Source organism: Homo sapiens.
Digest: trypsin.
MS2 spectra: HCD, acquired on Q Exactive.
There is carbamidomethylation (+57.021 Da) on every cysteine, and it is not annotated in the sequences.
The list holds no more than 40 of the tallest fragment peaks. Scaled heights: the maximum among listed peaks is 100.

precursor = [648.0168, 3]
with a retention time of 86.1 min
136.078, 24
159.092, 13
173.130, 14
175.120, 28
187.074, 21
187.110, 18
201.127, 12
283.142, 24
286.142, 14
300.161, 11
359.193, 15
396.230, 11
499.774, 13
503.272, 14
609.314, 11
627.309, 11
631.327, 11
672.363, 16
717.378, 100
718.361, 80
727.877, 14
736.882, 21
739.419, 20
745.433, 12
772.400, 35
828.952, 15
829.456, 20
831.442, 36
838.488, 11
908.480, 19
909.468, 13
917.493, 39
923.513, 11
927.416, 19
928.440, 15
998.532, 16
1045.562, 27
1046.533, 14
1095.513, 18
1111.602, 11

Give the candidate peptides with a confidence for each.
1. EGVLAEVAQHYQDTLIR: 99%

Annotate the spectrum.
136.078 imm(Y); 175.120 y1+; 187.074 b2+; 286.142 b3+; 300.161 internal-AEV; 672.363 y11++; 727.877 y12-H2O++; 736.882 y12++; 745.433 y6+; 772.400 y13++; 828.952 y14++; 829.456 y14++ M+1; 908.480 y7+; 1045.562 y8+

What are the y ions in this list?
y1, y6, y7, y8, y11, y12, y13 and y14.

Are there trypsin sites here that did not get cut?
No site was missed.